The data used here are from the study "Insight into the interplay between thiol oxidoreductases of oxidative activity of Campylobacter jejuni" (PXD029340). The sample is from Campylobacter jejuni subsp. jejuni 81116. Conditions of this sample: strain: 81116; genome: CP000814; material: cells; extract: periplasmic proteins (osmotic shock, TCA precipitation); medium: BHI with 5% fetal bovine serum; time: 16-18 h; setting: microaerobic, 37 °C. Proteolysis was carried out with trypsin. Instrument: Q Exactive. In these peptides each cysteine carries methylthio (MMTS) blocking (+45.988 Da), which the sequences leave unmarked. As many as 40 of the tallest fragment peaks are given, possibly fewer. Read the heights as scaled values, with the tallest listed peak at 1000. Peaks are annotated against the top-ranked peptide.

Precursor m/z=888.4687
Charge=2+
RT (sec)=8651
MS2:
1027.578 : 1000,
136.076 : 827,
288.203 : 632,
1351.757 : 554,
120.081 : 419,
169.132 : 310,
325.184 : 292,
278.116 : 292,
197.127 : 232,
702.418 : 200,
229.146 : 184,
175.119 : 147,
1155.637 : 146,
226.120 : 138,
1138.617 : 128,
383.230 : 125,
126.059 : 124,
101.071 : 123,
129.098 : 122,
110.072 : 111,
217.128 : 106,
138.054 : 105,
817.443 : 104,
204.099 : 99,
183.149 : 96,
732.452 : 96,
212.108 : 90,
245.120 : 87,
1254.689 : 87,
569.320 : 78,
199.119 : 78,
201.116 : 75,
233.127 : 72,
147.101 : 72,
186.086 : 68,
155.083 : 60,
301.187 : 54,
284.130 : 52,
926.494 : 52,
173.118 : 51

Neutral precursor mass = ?
1774.923 Da, where the mass equals 2 times (m/z − 1.00728).

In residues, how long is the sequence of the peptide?
The peptide has 16 residues.

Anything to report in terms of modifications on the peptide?
No.

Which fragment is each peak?
175.12	y1
288.20	y2
702.42	y6
817.44	y7
1027.58	y9
1155.64	y10
1351.76	y12
278.12	b3
1138.62	y10-NH3
569.32	y10-H2O^2
169.13	PV-CO internal
197.13	PV internal
226.12	QP internal
325.18	PVQ internal
101.07	imm. Q
120.08	imm. F
136.08	imm. Y

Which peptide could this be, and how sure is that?
1. GGYFPVQPIDSLVDIR (99%)

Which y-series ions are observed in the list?
y1, y2, y6, y7, y9, y10 and y12.

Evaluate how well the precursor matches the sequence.
Computed m/z 888.4700, giving -1.4 ppm error.